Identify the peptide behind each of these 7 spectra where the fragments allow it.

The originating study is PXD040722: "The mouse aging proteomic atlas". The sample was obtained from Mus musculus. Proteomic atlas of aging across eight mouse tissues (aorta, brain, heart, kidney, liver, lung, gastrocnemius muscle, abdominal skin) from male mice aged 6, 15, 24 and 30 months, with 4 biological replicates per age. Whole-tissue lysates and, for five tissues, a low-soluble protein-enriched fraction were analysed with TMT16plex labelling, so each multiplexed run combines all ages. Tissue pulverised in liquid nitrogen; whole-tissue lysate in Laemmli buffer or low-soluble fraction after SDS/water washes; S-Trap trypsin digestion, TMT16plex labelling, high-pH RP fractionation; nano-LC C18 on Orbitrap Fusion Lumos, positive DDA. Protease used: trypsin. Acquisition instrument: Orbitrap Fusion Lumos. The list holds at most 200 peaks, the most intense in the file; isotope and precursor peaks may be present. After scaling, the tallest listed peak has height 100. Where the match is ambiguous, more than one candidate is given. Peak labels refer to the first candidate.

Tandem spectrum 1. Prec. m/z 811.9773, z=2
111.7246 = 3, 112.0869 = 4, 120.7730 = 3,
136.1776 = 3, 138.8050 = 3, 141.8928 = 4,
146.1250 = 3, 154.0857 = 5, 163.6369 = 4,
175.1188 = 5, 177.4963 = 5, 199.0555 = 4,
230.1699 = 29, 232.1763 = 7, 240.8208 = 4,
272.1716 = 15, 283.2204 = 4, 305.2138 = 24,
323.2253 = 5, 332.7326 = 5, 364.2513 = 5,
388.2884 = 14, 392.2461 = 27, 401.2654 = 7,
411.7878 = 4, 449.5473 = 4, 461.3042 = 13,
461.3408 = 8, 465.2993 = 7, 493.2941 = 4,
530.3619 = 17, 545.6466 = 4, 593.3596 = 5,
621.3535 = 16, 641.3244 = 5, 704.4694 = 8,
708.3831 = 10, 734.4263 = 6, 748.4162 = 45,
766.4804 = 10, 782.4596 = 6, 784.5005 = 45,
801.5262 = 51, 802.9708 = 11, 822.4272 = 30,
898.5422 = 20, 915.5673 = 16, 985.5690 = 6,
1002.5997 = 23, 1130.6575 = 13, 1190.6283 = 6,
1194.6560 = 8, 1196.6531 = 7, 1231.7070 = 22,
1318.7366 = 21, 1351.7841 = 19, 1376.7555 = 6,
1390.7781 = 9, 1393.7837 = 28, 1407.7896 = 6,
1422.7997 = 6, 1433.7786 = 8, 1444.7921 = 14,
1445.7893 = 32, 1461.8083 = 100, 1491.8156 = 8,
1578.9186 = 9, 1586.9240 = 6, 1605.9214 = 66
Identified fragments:
m/z 112.0869: R-NH3 immonium
m/z 175.1188: y1
m/z 272.1716: y2
m/z 305.2138: cleaved tag
m/z 364.2513: a1
m/z 392.2461: b1
m/z 401.2654: y4^2
m/z 465.2993: a2
m/z 493.2941: b2
m/z 593.3596: a3
m/z 621.3535: b3
m/z 704.4694: y3
m/z 708.3831: b4
m/z 784.5005: y4-NH3
m/z 801.5262: y4
m/z 802.9708: p-H2O^2
m/z 822.4272: b5
m/z 898.5422: y5-NH3
m/z 915.5673: y5
m/z 985.5690: y6-NH3
m/z 1002.5997: y6
m/z 1130.6575: y7
m/z 1231.7070: y8
m/z 1351.7841: b7
Hits:
- (tmtpro)-STQSNPK(tmtpro)PR (confident, 99%)
Modified residues: a TMTpro tag on the N-terminus and a TMTpro tag on K7
Bond coverage: 8 of 8
Organism: Mus musculus

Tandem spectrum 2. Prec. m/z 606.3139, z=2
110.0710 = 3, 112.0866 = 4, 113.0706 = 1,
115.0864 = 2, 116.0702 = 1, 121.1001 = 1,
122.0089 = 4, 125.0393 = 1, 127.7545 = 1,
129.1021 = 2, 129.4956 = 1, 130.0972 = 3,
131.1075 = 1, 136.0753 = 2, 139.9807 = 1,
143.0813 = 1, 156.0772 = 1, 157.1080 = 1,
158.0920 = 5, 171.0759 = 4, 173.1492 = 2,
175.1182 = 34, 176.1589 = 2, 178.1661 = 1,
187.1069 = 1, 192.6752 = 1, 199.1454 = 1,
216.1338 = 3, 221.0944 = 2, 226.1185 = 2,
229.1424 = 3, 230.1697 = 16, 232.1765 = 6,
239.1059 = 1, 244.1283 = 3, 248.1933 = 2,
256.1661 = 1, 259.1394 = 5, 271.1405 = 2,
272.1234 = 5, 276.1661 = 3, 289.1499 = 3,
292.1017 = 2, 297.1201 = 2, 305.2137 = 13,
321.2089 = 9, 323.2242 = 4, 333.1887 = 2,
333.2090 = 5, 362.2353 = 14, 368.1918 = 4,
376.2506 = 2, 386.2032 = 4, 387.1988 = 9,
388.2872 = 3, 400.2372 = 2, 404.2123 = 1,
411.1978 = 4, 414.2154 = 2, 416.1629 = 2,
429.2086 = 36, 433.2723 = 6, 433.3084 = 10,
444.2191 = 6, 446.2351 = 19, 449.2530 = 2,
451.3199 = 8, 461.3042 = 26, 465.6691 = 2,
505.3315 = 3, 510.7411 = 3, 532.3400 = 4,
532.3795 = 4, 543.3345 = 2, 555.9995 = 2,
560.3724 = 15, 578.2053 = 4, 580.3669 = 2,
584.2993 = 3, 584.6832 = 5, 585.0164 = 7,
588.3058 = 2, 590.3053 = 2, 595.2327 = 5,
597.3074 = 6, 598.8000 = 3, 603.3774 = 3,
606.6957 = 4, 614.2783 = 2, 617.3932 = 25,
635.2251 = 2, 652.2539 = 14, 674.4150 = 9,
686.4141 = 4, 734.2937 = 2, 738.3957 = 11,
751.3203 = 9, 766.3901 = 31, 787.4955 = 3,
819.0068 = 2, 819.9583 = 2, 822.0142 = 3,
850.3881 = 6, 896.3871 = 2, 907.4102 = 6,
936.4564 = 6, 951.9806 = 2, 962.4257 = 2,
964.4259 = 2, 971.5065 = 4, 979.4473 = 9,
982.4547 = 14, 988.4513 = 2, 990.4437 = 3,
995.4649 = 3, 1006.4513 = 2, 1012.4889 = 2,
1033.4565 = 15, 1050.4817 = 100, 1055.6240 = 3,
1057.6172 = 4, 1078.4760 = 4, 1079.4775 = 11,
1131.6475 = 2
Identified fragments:
m/z 112.0866: R-NH3 immonium
m/z 143.0813: internal P[+15.9949]G-CO
m/z 157.1080: y1-H2O
m/z 158.0920: y1-NH3
m/z 171.0759: internal P[+15.9949]G
m/z 175.1182: y1
m/z 199.1454: internal VV
m/z 256.1661: internal VVG
m/z 259.1394: y2-NH3
m/z 272.1234: internal P[+15.9949]GT
m/z 276.1661: y2
m/z 305.2137: cleaved tag
m/z 333.1887: y3
m/z 362.2353: b1
m/z 429.2086: y4-NH3
m/z 433.3084: a2
m/z 446.2351: y4
m/z 461.3042: b2
m/z 532.3795: a3
m/z 560.3724: b3
m/z 578.2053: y5-NH3
m/z 595.2327: y5
m/z 597.3074: p-H2O^2
m/z 617.3932: b4
m/z 635.2251: y6-NH3
m/z 652.2539: y6
m/z 734.2937: y7-NH3
m/z 738.3957: a5
m/z 751.3203: y7
m/z 766.3901: b5
m/z 850.3881: y8
m/z 936.4564: b7
Hits:
- [+304.2071]-GVVGC[+45.9877]P[+15.9949]GTR (possible, 40%)

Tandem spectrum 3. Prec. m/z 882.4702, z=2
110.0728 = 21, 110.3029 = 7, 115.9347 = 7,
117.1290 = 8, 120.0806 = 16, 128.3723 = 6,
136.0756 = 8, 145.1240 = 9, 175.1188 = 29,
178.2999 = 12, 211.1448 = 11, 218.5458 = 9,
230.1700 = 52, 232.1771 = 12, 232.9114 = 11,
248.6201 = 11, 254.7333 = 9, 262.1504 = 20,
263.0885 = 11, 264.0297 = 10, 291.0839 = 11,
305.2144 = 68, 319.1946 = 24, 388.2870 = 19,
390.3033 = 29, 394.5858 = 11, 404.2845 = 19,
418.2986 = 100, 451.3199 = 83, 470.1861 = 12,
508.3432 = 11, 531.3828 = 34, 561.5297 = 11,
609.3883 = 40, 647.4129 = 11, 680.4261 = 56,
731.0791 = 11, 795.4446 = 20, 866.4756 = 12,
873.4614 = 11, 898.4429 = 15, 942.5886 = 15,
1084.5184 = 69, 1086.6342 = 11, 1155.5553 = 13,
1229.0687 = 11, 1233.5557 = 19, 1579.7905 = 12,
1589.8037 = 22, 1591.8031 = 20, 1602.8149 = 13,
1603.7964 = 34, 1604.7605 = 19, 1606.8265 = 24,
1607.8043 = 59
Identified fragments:
m/z 263.0885: internal LC[+45.9877]
m/z 305.2144: cleaved tag
m/z 390.3033: a1
m/z 418.2986: b1
m/z 451.3199: y1
m/z 531.3828: b2
m/z 609.3883: y3
m/z 680.4261: y4
m/z 873.4614: p-H2O^2
m/z 898.4429: b4
m/z 1084.5184: b6
m/z 1155.5553: b7
m/z 1233.5557: y8
Hits:
- [+304.2071]-LLC[+45.9877]W[+31.9898]ADAGTK[+304.2071] (possible, 40%)

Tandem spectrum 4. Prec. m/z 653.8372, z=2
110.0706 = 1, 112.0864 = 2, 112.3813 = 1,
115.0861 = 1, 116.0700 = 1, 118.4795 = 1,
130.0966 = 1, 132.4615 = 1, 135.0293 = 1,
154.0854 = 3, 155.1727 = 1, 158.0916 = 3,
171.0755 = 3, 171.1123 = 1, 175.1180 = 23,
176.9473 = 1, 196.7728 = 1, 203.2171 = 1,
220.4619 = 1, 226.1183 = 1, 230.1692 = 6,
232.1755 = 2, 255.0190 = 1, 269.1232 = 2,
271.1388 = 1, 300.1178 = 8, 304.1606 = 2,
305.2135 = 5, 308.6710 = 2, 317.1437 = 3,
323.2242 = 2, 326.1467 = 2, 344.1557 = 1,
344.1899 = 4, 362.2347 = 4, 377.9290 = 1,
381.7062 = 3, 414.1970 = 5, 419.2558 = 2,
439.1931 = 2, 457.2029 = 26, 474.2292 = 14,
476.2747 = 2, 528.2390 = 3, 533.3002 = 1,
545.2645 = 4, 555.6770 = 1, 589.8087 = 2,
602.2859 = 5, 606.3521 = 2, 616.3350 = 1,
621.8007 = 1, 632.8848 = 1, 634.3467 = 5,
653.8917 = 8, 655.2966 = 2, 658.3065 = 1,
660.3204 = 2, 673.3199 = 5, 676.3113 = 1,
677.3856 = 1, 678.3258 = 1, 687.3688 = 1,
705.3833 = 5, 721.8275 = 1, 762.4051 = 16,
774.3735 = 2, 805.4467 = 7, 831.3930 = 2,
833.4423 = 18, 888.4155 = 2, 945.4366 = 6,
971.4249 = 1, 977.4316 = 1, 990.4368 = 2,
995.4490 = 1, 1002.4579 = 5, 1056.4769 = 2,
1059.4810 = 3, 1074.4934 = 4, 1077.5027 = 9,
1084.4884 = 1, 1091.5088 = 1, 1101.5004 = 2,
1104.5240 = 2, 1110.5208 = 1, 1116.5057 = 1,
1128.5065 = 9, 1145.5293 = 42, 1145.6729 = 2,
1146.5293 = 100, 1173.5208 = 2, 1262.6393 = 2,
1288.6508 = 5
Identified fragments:
m/z 112.0864: R-NH3 immonium
m/z 158.0916: y1-NH3
m/z 175.1180: y1
m/z 300.1178: internal P(ox)GE
m/z 304.1606: y2
m/z 305.2135: cleaved tag
m/z 344.1557: y3-NH3
m/z 362.2347: b1
m/z 419.2558: b2
m/z 457.2029: y4-NH3
m/z 474.2292: y4
m/z 476.2747: b3
m/z 528.2390: y5-NH3
m/z 533.3002: b4
m/z 545.2645: y5
m/z 602.2859: y6
m/z 606.3521: a5
m/z 616.3350: b5-H2O
m/z 634.3467: b5
m/z 673.3199: y7
m/z 677.3856: a6
m/z 687.3688: b6-H2O
m/z 705.3833: b6
m/z 762.4051: b7
m/z 774.3735: y8
m/z 805.4467: a8
m/z 831.3930: y9
m/z 833.4423: b8
m/z 888.4155: y10
m/z 945.4366: y11
Hits:
- (tmtpro)-GGGGTAGAP(ox)GER (likely, 75%)

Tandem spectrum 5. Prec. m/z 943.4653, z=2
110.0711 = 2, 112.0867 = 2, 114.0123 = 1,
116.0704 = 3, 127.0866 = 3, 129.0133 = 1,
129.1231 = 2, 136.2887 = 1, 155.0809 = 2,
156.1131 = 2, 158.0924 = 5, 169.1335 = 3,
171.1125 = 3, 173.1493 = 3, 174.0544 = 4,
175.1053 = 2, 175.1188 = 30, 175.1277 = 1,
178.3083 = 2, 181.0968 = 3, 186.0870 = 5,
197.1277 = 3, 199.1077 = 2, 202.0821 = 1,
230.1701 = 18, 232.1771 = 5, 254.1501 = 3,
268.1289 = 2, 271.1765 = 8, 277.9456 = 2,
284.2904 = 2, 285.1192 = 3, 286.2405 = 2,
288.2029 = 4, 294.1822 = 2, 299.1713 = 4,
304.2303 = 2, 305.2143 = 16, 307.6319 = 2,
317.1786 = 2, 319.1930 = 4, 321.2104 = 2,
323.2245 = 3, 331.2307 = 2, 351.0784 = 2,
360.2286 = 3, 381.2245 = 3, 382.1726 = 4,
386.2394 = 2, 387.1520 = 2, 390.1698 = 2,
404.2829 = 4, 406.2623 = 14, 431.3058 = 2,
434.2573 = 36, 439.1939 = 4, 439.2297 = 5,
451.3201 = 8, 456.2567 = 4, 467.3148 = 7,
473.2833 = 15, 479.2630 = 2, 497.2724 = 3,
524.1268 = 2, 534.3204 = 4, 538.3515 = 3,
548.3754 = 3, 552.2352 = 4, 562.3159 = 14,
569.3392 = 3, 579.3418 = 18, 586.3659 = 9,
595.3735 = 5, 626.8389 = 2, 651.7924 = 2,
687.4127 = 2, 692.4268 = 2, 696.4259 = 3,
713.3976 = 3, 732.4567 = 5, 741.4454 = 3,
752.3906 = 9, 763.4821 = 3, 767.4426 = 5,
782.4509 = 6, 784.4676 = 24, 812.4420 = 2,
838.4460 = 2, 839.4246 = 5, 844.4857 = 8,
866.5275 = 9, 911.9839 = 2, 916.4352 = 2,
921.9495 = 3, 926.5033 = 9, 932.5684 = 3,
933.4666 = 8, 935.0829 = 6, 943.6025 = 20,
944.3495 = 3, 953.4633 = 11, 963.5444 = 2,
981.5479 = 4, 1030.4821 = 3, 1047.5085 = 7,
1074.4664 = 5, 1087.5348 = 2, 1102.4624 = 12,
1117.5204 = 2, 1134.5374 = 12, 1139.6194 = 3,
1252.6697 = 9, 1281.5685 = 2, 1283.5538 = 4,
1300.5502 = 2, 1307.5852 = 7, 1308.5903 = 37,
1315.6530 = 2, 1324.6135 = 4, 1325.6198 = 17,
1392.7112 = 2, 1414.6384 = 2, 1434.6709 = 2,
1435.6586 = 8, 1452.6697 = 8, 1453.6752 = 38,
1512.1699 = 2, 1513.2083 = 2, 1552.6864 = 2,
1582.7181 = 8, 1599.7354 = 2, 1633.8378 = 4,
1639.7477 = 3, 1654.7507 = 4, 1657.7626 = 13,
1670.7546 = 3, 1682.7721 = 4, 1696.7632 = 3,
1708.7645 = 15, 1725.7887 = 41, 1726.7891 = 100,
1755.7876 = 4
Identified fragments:
m/z 112.0867: R-NH3 immonium
m/z 158.0924: y1-NH3
m/z 175.1188: y1
m/z 271.1765: y2-NH3
m/z 288.2029: y2
m/z 299.1713: internal IGQ
m/z 305.2143: cleaved tag
m/z 351.0784: internal SNC[+45.9877]
m/z 406.2623: a1
m/z 434.2573: b1
m/z 456.2567: y4-NH3
m/z 473.2833: y4
m/z 497.2724: internal PTIGQ
m/z 534.3204: a2
m/z 562.3159: b2
m/z 569.3392: y5-NH3
m/z 586.3659: y5
m/z 687.4127: y6
m/z 752.3906: b3
m/z 767.4426: y7-NH3
m/z 784.4676: y7
m/z 839.4246: b4
m/z 916.4352: y8-NH3
m/z 933.4666: y8
m/z 953.4633: b5
m/z 1030.4821: y9-NH3
m/z 1047.5085: y9
m/z 1074.4664: a6
m/z 1102.4624: b6
m/z 1117.5204: y10-NH3
m/z 1134.5374: y10
m/z 1307.5852: y11-NH3
m/z 1324.6135: y11
m/z 1434.6709: y12-H2O
m/z 1435.6586: y12-NH3
m/z 1452.6697: y12
Hits:
- [+304.2071]-EQW[+3.9949]SNC[+45.9877]PTIGQIR (possible, 40%)

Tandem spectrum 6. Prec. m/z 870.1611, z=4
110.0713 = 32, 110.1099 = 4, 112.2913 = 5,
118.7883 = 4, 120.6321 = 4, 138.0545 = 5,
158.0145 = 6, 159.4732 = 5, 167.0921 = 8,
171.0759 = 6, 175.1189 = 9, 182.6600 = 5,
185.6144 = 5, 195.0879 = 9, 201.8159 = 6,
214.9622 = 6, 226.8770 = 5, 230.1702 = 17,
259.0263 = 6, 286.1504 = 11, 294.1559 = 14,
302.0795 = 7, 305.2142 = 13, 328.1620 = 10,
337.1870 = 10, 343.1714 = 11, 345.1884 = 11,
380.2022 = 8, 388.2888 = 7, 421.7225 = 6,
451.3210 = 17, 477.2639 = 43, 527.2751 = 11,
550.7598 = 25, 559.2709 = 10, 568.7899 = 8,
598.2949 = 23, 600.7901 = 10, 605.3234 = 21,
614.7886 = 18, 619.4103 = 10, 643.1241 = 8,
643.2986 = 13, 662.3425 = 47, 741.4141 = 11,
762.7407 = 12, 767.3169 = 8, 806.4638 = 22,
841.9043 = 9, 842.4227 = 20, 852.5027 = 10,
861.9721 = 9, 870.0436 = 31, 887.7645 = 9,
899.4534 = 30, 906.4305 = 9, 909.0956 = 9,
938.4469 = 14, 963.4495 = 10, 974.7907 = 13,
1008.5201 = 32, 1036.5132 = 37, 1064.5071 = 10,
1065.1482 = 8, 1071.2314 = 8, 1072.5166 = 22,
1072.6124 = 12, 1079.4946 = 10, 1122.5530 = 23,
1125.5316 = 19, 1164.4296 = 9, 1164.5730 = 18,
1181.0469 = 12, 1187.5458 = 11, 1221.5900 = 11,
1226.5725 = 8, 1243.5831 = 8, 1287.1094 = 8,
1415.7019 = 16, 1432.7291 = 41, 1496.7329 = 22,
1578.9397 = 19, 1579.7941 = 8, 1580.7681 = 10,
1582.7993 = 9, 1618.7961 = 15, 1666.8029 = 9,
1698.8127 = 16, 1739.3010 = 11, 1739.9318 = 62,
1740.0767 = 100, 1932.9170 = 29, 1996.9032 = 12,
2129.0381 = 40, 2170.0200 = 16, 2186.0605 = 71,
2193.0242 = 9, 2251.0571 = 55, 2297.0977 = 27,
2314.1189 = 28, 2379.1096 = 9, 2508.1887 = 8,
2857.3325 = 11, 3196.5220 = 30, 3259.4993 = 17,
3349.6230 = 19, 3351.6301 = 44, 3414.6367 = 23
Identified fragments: none made
Hits: not identified

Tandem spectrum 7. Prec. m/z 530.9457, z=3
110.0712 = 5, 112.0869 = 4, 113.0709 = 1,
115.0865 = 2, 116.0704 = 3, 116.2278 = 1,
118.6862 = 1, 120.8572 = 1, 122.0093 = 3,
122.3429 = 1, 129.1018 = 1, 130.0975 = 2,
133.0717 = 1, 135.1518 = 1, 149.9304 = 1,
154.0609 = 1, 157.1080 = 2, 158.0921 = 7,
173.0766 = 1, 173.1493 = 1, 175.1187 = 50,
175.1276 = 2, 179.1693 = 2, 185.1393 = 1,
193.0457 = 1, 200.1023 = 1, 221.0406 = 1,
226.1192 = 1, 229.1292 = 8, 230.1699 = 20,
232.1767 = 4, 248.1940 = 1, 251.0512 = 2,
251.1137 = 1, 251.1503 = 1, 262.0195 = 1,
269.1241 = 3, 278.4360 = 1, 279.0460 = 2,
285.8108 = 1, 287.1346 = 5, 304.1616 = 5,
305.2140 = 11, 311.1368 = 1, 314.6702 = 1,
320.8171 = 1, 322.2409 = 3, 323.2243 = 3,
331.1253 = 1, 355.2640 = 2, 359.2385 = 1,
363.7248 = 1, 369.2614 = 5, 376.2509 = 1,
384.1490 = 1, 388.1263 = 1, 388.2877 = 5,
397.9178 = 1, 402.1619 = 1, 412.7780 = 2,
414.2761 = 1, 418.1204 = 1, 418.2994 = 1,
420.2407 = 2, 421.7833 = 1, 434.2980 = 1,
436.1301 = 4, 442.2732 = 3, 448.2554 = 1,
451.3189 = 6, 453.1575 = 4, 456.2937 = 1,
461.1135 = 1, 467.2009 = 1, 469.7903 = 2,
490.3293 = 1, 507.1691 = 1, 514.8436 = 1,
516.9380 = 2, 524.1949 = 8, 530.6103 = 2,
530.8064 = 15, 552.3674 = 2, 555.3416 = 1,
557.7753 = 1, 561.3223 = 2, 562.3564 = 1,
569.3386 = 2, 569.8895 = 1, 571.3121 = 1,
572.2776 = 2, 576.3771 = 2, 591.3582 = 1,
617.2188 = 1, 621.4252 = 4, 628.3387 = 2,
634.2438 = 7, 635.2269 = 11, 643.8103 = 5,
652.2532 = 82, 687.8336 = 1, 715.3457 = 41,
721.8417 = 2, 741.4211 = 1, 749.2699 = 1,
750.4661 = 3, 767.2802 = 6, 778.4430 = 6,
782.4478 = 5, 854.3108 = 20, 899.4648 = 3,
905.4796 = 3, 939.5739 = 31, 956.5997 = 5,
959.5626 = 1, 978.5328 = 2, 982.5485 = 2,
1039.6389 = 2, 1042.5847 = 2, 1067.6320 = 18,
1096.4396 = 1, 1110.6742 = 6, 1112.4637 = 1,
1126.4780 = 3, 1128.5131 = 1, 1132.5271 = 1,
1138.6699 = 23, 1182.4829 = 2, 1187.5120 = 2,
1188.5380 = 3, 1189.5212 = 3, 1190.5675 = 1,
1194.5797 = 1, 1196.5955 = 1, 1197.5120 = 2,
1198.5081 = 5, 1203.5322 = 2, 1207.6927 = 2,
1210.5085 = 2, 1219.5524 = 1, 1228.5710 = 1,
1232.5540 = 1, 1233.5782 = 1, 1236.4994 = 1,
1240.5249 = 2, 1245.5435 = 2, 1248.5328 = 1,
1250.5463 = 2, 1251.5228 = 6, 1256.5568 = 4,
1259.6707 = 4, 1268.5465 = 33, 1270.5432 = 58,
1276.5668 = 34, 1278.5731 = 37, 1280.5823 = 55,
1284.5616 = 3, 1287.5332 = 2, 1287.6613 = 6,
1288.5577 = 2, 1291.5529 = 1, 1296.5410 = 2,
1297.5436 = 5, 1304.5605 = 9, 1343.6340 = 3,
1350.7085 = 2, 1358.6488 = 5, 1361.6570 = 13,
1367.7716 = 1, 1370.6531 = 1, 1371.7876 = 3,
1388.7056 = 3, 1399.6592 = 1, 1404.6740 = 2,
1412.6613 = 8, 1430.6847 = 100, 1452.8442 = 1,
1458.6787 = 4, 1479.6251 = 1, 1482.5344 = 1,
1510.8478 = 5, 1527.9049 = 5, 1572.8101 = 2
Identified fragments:
m/z 112.0869: R-NH3 immonium
m/z 135.1518: tag reporter
m/z 157.1080: y1-H2O
m/z 158.0921: y1-NH3
m/z 175.1187: y1
m/z 287.1346: y2-NH3
m/z 304.1616: y2
m/z 305.2140: cleaved tag
m/z 331.1253: internal SDQ
m/z 369.2614: b1^2
m/z 402.1619: internal SDQA
m/z 412.7780: b2^2
m/z 436.1301: y3-NH3
m/z 453.1575: y3
m/z 507.1691: y4-NH3
m/z 524.1949: y4
m/z 561.3223: b5-NH3^2
m/z 634.2438: y5-H2O
m/z 635.2269: y5-NH3
m/z 652.2532: y5
m/z 749.2699: y6-H2O
m/z 767.2802: y6
m/z 854.3108: y7
m/z 939.5739: b3
m/z 1039.6389: a4
m/z 1067.6320: b4
m/z 1110.6742: a5
m/z 1138.6699: b5
m/z 1259.6707: a6
m/z 1287.6613: b6
Hits:
- [+304.2071]-K[+304.2071]SDQAC[+45.9877]ER (probable, 90%)
Organism: Mus musculus